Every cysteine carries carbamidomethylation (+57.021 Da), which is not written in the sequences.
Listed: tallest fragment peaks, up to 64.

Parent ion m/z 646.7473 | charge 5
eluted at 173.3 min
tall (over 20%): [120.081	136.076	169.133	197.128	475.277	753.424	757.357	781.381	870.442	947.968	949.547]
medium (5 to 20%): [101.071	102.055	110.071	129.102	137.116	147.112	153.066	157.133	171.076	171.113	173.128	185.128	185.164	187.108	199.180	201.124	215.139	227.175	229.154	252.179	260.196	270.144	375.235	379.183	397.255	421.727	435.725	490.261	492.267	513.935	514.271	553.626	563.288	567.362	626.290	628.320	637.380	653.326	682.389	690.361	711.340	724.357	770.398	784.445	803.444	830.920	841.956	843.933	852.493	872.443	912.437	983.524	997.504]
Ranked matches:
1) TNQRGAEILADTFKDYAVSTVPVADGLHLK | very high, 99%
PTMs: none | Elemental formula: C143H229N39O46 | Precursor error: +6.9 ppm | Bonds covered: 15 of 29 | Species: Homo sapiens | Measured neutral mass: 3228.700 Da | Residues whose order the peaks leave open: T1-A6, A10-D15, Y16-A17, S19-V21, G26-L27
Assignments: 147.11 is y1, 260.20 is y2, 397.26 is y3, 567.36 is y5, 682.39 is y6, 753.42 is y7, 852.49 is y8, 949.55 is y9, 475.28 is y9++, 628.32 is b6, 757.36 is b7, 379.18 is b7++, 870.44 is b8, 435.73 is b8++, 983.52 is b9, 492.27 is b9++, 830.92 is b15++, 947.97 is b17++, 997.50 is b18++, 129.10 is y1-H2O, 157.13 is int LA-CO, 169.13 is int VP-CO, 171.11 is int AV, 173.13 is int TV-CO, 185.13 is int LA, 187.11 is int VS, 197.13 is int VP, 199.18 is int IL-CO, 201.12 is int TV, 227.18 is int IL, 101.07 is imm. Q, 102.06 is imm. E, 110.07 is imm. H, 120.08 is imm. F, 136.08 is imm. Y

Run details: Source organism: Homo sapiens. Recorded for this sample: material: prostate tissue (FFPE radical prostatectomy); extract: whole cell protein extract, SAX fractionated; method: Super-SILAC spike-in reference, Q Exactive. The proteins were cleaved with trypsin. Tandem mass spectra were obtained by HCD.